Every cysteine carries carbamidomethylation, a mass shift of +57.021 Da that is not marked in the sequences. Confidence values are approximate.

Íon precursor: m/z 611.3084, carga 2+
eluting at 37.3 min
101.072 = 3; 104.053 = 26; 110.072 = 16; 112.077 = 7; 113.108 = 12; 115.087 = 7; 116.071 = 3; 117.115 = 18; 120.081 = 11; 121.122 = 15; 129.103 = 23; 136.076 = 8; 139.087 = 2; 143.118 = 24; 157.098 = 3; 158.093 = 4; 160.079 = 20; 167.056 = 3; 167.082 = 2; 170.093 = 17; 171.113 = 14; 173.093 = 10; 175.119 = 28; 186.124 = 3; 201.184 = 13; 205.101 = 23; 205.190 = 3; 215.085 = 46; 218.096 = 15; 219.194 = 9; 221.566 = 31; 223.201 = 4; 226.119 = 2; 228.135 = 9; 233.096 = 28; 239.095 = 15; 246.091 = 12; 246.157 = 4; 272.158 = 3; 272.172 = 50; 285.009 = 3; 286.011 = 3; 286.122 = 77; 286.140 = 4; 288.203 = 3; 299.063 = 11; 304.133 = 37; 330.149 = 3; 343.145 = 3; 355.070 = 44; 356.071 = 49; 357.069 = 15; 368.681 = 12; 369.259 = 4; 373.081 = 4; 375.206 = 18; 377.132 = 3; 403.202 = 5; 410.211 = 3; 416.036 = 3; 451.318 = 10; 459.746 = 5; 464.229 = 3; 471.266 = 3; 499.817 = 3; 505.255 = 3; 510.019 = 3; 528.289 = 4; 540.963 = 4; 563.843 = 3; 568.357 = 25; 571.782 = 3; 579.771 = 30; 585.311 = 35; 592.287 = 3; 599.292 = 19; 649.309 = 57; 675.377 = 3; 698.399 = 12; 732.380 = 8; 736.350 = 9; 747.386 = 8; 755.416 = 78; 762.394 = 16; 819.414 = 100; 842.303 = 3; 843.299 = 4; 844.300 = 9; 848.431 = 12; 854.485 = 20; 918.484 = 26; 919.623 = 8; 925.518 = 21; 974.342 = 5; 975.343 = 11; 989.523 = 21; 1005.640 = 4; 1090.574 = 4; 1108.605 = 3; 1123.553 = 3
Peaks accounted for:
m/z 175.12: y1 +R
m/z 246.16: y2 +A
m/z 464.23: y4 +M[Oxidation]A
m/z 592.29: y5 +Q
m/z 649.31: y6 +G
m/z 762.39: y7 +L
m/z 819.41: y8 +G
m/z 410.21: y8²⁺
m/z 918.48: y9 +V
m/z 459.75: y9²⁺
m/z 989.52: y10 +A
m/z 1090.57: y11 +T
m/z 233.10: b2 +MT
m/z 304.13: b3 +A
m/z 403.20: b4 +V
m/z 158.09: y1-NH3
m/z 528.29: y5-CH4SO
m/z 585.31: y6-CH4SO
m/z 698.40: y7-CH4SO
m/z 755.42: y8-CH4SO
m/z 854.49: y9-CH4SO
m/z 925.52: y10-CH4SO
m/z 215.09: b2-H2O
m/z 286.12: b3-H2O
m/z 205.10: a2
m/z 375.21: a4
m/z 228.14: int. AVG
m/z 101.07: imm. Q
m/z 104.05: imm. M
Best match: MTAVGLGQM[Oxidation]AAR [99%]
Monoisotopic mass: 1220.6006 Da
Precursor error: +1.4 ppm
Explained intensity: 49%
Bond coverage: 10 of 11
Protein match: Solute carrier family 22 member 12 (SLC22A12, Q96S37)
Location: 466-477
Residues whose order the peaks leave open: M9-A10

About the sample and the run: Sample: Homo sapiens. The proteins were cleaved with trypsin. MS2 fragmentation method: HCD.